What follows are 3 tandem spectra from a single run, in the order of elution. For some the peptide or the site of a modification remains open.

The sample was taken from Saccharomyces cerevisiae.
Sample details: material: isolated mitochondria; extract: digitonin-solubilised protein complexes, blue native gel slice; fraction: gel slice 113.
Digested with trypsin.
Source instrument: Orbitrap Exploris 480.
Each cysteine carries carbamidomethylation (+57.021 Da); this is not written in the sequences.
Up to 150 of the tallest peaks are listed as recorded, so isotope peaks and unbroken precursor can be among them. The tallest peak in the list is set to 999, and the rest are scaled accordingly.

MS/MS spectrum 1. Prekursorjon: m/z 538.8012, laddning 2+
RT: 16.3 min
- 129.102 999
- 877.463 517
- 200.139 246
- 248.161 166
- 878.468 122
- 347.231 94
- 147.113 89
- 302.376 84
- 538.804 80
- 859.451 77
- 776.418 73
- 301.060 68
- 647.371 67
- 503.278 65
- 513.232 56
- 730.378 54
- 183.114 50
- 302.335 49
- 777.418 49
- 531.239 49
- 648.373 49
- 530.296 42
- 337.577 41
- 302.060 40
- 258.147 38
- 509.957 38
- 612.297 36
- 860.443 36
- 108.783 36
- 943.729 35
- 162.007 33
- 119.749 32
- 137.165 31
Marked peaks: [(129.102, "y1-H2O"), (147.113, "y1"), (183.114, "b2-NH3"), (200.139, "b2"), (248.161, "y2"), (347.231, "y3"), (503.278, "y9 2+"), (530.296, "p-NH3 2+"), (538.804, "p 2+"), (647.371, "y6"), (648.373, "y6 isotope"), (730.378, "b7"), (776.418, "y7"), (777.418, "y7 isotope"), (859.451, "y8-H2O"), (860.443, "y8-NH3"), (877.463, "y8"), (878.468, "y8 isotope")]
Best hit: AKTESNVVTK [confident]
Molecular formula: C45H81N13O17
Measured neutral mass: 1075.588 Da
Termini: one end was not made by the enzyme

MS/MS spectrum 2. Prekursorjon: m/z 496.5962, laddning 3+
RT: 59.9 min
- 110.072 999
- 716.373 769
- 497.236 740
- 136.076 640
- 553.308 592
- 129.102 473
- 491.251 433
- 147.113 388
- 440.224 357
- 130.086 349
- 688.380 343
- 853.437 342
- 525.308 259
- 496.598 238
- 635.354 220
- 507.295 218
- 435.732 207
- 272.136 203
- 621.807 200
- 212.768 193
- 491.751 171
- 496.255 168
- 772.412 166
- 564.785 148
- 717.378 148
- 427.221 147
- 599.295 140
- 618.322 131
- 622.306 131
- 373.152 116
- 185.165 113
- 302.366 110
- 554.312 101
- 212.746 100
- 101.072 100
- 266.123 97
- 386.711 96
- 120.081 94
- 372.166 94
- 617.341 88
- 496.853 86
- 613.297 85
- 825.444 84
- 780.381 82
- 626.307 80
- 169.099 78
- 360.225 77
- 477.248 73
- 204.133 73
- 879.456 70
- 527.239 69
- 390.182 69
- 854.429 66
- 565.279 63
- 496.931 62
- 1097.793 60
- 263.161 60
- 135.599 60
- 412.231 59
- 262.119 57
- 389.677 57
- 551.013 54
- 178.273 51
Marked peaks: [(101.072, "immonium Q"), (110.072, "immonium H"), (120.081, "immonium F"), (129.102, "y1-H2O"), (130.086, "y1-NH3"), (136.076, "immonium Y"), (147.113, "y1"), (169.099, "internal PA"), (262.119, "internal FN"), (266.123, "internal HQ"), (272.136, "b2"), (360.225, "y3"), (386.711, "y6 2+"), (412.231, "a4"), (427.221, "b7 2+"), (440.224, "b4"), (491.251, "b8 2+"), (491.751, "b8 2+ isotope"), (496.598, "p 3+"), (496.931, "p 3+ isotope"), (507.295, "y4"), (527.239, "internal HQFN"), (553.308, "b5"), (554.312, "b5 isotope"), (564.785, "b9 2+"), (613.297, "b10-NH3 2+"), (618.322, "y5-NH3"), (621.807, "b10 2+"), (622.306, "b10 2+ isotope"), (635.354, "y5"), (688.380, "a6"), (716.373, "b6"), (717.378, "b6 isotope"), (772.412, "y6"), (825.444, "a7"), (853.437, "b7")]
Best hit: [Formyl]-SRPAIYHQFNVK [leaning] or S[Formyl]RPAIYHQFNVK [doubtful]
Too few site-determining ions to place the modification firmly.
Measured neutral mass: 1486.767 Da

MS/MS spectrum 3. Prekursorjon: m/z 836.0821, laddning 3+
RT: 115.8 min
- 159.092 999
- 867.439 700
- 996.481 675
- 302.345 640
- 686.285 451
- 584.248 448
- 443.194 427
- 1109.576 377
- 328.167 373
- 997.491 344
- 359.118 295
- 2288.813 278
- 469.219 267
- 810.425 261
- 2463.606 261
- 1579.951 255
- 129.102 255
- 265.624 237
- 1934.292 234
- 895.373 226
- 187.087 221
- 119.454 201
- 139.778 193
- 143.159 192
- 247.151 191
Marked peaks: [(159.092, "immonium W"), (328.167, "b2"), (359.118, "internal DQD"), (443.194, "b3"), (469.219, "y3"), (584.248, "y4"), (686.285, "b5"), (810.425, "y6"), (867.439, "y7"), (996.481, "y8"), (997.491, "y8 isotope"), (1109.576, "y9")]
Best hit: [Formyl]-LWDQDIAIAGTGQIEGLLDYMR [tentative]
Measured neutral mass: 2505.224 Da